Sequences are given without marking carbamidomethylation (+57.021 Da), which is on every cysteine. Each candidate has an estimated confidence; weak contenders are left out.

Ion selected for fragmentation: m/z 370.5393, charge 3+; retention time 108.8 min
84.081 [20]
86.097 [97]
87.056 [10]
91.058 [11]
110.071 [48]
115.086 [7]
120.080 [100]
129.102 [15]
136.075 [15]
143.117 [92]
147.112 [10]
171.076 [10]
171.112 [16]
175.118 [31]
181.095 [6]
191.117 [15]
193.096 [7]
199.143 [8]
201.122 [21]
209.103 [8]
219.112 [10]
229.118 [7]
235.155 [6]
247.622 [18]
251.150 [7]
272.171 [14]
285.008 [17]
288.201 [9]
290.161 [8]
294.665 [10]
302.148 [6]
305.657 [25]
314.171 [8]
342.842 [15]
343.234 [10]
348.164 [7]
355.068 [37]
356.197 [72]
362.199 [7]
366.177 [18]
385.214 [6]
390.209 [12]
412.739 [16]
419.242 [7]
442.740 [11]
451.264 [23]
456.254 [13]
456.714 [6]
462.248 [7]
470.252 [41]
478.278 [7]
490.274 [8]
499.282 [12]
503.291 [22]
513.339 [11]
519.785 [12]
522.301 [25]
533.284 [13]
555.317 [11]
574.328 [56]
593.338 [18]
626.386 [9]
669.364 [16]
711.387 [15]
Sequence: AVDLHALSQR (99%)
Mods: none
Calculated monoisotopic mass: 1108.5989 Da
Precursor error: -2.6 ppm
Share of listed intensity explained: 48%
Cleavages seen: 8 of 9
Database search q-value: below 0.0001
Neutral mass: 1108.596 Da
Fragment ions:
y1 175.118
y3 390.209
y4 503.291
y5 574.328
y6 711.387
y6^2 356.197
y7^2 412.739
y8^2 470.252
y9^2 519.785
b2 171.112
a2 143.117
LS internal 201.122
HA internal 209.103
DL internal 229.118
LH internal 251.150
DLH internal 366.177
Imm-L/I 86.097
Imm-H 110.071

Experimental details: The sample: organism: Synechococcus; treatment: cyanophage infection. The peptides result from digestion with trypsin. Acquisition: HCD on Q Exactive.